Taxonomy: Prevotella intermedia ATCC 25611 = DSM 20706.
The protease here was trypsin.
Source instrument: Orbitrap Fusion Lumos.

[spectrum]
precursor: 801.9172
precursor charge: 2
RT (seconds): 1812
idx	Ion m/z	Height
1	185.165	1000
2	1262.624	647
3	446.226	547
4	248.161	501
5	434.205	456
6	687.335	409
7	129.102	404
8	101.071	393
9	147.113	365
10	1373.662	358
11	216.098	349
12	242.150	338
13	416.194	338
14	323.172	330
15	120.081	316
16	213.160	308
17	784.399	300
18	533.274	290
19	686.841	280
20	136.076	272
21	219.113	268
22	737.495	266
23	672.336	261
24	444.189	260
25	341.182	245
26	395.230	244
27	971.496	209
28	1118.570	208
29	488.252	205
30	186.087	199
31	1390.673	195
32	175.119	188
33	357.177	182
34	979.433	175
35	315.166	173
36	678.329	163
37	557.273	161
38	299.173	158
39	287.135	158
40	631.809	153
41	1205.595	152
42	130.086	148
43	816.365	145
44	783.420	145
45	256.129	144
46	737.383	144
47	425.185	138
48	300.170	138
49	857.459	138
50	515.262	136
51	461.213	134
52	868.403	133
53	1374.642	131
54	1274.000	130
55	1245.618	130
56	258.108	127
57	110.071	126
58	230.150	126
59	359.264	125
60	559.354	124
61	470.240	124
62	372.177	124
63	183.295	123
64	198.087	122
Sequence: VLQGSFNK[Carbamidomethyl]NYFTK (strong)
PTMs: carbamidomethylation on K8
Elemental formula: C74H111N19O21
Intensity explained: 52%
Bonds covered: 10 of 12
Assigned peaks: 101.071 is immonium Q; 120.081 is immonium F; 129.102 is y1-H2O; 130.086 is y1-NH3; 136.076 is immonium Y; 147.113 is y1; 185.165 is a2; 186.087 is int(QG); 213.160 is b2; 230.150 is y2-H2O; 242.150 is int(LQ); 248.161 is y2; 299.173 is int(LQG); 300.170 is int(NK[Carbamidomethyl]); 395.230 is y3; 425.185 is int(NYF); 631.809 is y10²⁺; 672.336 is y5; 686.841 is y11-H2O²⁺; 687.335 is y11-NH3²⁺; 857.459 is y6; 971.496 is y7; 1118.570 is y8; 1205.595 is y9; 1262.624 is y10; 1373.662 is y11-NH3; 1390.673 is y11